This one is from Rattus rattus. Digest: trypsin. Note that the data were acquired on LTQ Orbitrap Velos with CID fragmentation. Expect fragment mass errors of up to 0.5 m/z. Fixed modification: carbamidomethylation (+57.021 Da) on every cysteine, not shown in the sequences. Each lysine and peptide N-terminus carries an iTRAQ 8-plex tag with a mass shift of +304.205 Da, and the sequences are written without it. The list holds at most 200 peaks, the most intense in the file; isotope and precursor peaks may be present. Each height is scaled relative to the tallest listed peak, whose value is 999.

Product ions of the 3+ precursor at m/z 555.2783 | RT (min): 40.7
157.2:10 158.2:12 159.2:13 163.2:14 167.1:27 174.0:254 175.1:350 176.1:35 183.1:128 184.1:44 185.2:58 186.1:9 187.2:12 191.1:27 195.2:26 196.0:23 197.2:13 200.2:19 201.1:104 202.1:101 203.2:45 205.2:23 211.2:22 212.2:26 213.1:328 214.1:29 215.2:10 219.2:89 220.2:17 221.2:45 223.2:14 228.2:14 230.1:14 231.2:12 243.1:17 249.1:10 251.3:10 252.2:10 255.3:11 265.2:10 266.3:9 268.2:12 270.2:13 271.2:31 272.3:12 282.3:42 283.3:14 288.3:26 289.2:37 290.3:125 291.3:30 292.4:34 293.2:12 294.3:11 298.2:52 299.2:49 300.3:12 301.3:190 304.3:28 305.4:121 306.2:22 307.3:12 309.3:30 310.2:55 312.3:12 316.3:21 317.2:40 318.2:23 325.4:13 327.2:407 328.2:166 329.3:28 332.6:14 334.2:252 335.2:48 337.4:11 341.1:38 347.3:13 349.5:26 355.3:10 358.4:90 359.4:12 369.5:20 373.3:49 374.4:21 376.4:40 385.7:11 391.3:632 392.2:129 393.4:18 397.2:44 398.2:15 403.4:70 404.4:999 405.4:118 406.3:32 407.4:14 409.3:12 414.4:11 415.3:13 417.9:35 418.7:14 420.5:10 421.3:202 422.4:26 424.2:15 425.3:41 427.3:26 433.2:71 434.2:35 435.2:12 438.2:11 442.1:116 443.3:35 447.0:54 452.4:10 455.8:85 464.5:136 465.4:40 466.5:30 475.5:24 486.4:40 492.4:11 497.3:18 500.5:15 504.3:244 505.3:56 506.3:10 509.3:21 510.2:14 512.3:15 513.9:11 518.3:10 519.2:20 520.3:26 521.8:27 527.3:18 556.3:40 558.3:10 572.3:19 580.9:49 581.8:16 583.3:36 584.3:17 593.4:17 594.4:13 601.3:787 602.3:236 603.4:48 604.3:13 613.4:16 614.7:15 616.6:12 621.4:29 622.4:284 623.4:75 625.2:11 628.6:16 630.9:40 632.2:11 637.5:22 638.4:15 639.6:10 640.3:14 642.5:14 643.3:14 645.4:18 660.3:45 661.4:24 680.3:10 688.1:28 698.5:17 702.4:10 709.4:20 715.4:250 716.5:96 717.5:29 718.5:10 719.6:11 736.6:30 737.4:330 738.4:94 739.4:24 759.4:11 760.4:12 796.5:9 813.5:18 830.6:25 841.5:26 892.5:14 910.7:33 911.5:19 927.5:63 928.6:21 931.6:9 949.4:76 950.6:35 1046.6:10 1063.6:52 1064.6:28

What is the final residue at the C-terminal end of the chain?
That is arginine (R).

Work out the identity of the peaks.
175.1 y1 +R, 290.3 y2 +D, 391.3 y3 +T, 504.3 y4 +L, 601.3 y5 +P, 301.3 y5^2, 715.4 y6 +N, 358.4 y6^2, 830.6 y7 +D, 927.5 y8 +P, 464.5 y8^2, 521.8 y9^2 +D, 404.4 b1 +V, 622.4 b2 +W(diox), 737.4 b3 +D, 949.4 b5 +PD, 1063.6 b6 +N, 373.3 y3-H2O, 392.2 y3 M+1, 405.4 b1 M+1, 505.3 y4 M+1, 602.3 y5 M+1, 623.4 b2 M+1, 716.5 y6 M+1, 738.4 b3 M+1, 928.6 y8 M+1, 950.6 b5 M+1, 1064.6 b6 M+1

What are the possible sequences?
VW(diox)DPDNPLTDR
How sure: 90%
Alternatives: none in contention

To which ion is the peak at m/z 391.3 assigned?
m/z 391.3 is y3: the last 3 residues (TDR), charge 1+.

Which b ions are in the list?
b1, b2, b3, b5 and b6.